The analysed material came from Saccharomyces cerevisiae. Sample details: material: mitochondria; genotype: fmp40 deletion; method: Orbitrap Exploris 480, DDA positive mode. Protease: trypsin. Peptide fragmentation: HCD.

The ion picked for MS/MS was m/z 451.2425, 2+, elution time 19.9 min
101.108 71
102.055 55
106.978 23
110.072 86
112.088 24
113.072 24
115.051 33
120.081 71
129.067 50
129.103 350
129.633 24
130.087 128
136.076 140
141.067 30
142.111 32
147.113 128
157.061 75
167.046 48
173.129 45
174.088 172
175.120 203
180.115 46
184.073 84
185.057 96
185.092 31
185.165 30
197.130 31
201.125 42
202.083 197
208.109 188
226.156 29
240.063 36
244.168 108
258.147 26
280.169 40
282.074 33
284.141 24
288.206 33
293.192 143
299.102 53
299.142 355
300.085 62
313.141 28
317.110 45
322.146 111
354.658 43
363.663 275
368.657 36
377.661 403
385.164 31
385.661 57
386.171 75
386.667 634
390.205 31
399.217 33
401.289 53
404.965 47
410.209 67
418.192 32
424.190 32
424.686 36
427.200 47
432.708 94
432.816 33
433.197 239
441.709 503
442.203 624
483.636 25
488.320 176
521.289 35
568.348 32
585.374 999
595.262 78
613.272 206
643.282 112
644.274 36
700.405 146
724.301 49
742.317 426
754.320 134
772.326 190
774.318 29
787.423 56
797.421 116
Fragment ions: {"y1": 175.120, "y2": 288.206, "y3": 401.289, "y4": 488.320, "y5": 585.374, "y5++": 293.192, "y6": 700.405, "b2": 202.083, "b3": 317.110, "y5-NH3": 568.348, "b2-H2O": 184.073, "b2-NH3": 185.057, "b3-H2O": 299.102, "b3-NH3": 300.085, "a2": 174.088, "immonium R-NH3": 112.088}
Proposed peptides:
1) NSDPSILR: firm
Chemical formula: C37H64N12O14; Error: +4.4 ppm; Intensity explained: 25%; Bond coverage: 6 of 7; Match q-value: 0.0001; From protein: DNA-directed RNA polymerase, mitochondrial (RPO41, P13433); Taxon: Saccharomyces cerevisiae; Neutral mass: 900.470 Da; Order taken from the database: N1-S2